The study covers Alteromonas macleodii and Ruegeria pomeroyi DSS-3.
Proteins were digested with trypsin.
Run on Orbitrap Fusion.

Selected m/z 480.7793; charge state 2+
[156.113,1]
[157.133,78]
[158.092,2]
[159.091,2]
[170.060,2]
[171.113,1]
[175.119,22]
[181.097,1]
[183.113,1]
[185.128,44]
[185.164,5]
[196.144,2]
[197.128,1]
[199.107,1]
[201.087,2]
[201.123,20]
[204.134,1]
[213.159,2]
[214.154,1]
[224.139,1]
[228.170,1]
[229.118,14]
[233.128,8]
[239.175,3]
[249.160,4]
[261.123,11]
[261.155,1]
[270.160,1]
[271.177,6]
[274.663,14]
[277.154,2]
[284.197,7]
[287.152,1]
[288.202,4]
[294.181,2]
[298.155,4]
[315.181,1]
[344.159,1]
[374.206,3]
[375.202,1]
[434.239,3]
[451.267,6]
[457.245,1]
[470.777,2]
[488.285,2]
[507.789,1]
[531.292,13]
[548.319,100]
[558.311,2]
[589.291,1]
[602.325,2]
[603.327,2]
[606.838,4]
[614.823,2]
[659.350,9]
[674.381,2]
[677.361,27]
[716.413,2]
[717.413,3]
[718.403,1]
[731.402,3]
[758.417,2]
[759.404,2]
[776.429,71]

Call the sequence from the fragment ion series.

The neutral mass of the precursor (m/z 480.7793, 2+) is 959.544 Da.

y ladder, read from the C-terminal end, beginning with water plus a proton (19.018):
y1 175.119: +156.101 = R
y2 288.202: +113.083 = L/I
y3 451.267: +163.065 = Y
y4 548.319: +97.052 = P
y5 677.361: +129.042 = E
y6 776.429: +99.068 = V
Whole peptide (MH+) minus the last y ion: 184.12 = a gap that may be A + L/I (this step gives no order)

b series from the N-terminal end, starting value H+ (1.007):
b2 185.128: +184.121 = a gap that may be A + L/I (this step gives no order)
b3 284.197: +99.069 = V

These steps get as far as [gap 184.121]VEPYLR, leaving the gaps open. L = Leu or Ile.

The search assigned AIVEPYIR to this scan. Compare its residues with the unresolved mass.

Gap 184.121 -> AI (184.121)
The peptide's calculated mass is 959.544 Da.

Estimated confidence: confident, 99%
Peak annotations:
157.133 → a2+
158.092 → y1-NH3+
175.119 → y1+
185.128 → b2+
185.164 → int(IV-CO)
201.123 → int(VE-CO)
213.159 → int(IV)
229.118 → int(VE)
233.128 → int(PY-CO)
249.160 → int(YI-CO)
261.123 → int(PY)
271.177 → y2-NH3+
274.663 → y4++
277.154 → int(YI)
284.197 → b3+
288.202 → y2+
374.206 → int(PYI)
434.239 → y3-NH3+
451.267 → y3+
531.292 → y4-NH3+
548.319 → y4+
659.350 → y5-H2O+
677.361 → y5+
758.417 → y6-H2O+
759.404 → y6-NH3+
776.429 → y6+